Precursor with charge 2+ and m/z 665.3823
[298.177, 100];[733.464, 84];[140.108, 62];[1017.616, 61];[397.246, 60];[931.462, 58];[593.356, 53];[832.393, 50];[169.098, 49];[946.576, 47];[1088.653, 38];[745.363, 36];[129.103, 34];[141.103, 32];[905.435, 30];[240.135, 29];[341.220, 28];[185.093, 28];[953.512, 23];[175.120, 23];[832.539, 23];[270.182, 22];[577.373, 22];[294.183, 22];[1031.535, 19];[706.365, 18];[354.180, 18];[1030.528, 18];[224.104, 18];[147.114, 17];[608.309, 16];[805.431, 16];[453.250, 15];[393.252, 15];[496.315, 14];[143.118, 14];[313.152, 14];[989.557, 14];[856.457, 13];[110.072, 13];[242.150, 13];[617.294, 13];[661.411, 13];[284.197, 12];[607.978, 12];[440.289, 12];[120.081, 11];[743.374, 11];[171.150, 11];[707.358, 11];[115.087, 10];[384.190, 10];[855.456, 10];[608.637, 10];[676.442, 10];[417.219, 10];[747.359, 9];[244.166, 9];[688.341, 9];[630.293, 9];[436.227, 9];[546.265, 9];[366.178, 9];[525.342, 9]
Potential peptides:
- GSPAANVGVK[Propionyl]VFK, 90%
Chemical formula: C61H100N16O17
Calculated mass: 1328.7452 Da
Precursor mass error: +3.6 ppm
Share of listed intensity explained: 39%
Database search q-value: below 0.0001
Protein: Transthyretin (TTR, O46375)
Position in protein: 42-54
Residues the ladder does not order: G1-S2
Peak labels: 147.114 (y(1)), 294.183 (y(2)), 393.252 (y(3)), 577.373 (y(4)), 676.442 (y(5)), 733.464 (y(6)), 832.539 (y(7)), 946.576 (y(8)), 1017.616 (y(9)), 1088.653 (y(10)), 593.356 (y(11)^2+), 313.152 (b(4)), 384.190 (b(5)), 129.103 (y(1)-18), 224.104 (b(3)-18), 366.178 (b(5)-18), 240.135 (internal PAA), 341.220 (internal GVK[Propionyl]), 354.180 (internal PAAN), 440.289 (internal VGVK[Propionyl]), 453.250 (internal PAANV), 120.081 (imm. F)

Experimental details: Material from Homo sapiens was analysed. The sample: strain: U2OS; material: cells (histone gel bands from total extract). Digestion: trypsin. The mass spectrometer used was Q Exactive HF, with HCD as the fragmentation method.